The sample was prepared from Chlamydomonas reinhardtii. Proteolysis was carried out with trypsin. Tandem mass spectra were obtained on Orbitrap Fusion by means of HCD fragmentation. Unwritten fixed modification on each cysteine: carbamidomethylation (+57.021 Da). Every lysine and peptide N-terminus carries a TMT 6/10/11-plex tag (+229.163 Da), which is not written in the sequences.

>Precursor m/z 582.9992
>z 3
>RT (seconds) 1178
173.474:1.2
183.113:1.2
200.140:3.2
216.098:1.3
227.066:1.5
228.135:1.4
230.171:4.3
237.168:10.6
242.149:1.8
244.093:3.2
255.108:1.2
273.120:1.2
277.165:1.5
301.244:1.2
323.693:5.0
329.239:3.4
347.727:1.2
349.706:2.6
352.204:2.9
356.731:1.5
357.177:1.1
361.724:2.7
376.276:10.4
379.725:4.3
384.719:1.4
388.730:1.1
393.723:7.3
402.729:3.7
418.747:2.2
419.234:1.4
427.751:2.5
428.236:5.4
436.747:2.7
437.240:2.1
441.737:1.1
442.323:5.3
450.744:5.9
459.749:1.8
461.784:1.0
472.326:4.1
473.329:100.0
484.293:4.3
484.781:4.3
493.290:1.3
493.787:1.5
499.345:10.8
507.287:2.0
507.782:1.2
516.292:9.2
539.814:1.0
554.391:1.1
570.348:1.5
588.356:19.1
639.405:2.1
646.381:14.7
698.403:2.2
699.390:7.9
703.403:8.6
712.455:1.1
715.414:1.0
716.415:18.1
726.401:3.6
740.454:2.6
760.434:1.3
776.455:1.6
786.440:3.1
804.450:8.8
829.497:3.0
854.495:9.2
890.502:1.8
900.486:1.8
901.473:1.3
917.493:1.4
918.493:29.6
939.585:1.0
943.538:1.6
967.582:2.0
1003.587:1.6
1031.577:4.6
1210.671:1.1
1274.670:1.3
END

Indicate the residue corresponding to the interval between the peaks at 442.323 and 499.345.
The separation is 57.022, consistent with glycine (G) at residue mass 57.021.

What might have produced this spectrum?
VLGM(ox)GTNIQDPK 0.99

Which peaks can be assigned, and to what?
NI-CO internal 200.140 | TN internal 216.098 | NI internal 228.135 | cleaved tag 230.171 | y2 2+ 237.168 | IQ internal 242.149 | QD internal 244.093 | GTN-H2O internal 255.108 | GTN internal 273.120 | a1 301.244 | b1 329.239 | y4-H2O 2+ 349.706 | IQD internal 357.177 | y1 376.276 | b2 442.323 | y2 473.329 | b3 499.345 | y3-H2O 570.348 | y3 588.356 | b5-CH4SO 639.405 | b4 646.381 | y4-H2O 698.403 | y4-NH3 699.390 | b5 703.403 | y4 716.415 | b6-CH4SO 740.454 | a6 776.455 | b6-H2O 786.440 | b6 804.450 | y5 829.497 | b7-CH4SO 854.495 | a7 890.502 | b7-H2O 900.486 | b7-NH3 901.473 | b7 918.493 | y6 943.538 | b8-CH4SO 967.582 | a8 1003.587 | b8 1031.577 | b10-CH4SO 1210.671 | b10 1274.670

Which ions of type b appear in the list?
b1, b2, b3, b4, b5, b6, b7, b8 and b10.

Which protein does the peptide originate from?
Plasma membrane ATPase (CHLRE_03g164600v5, A8IFK0), residues 510 to 521 (shared; other genes: 1).

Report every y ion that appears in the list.
y1, y2, y3, y4, y5 and y6.

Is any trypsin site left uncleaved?
No missed sites.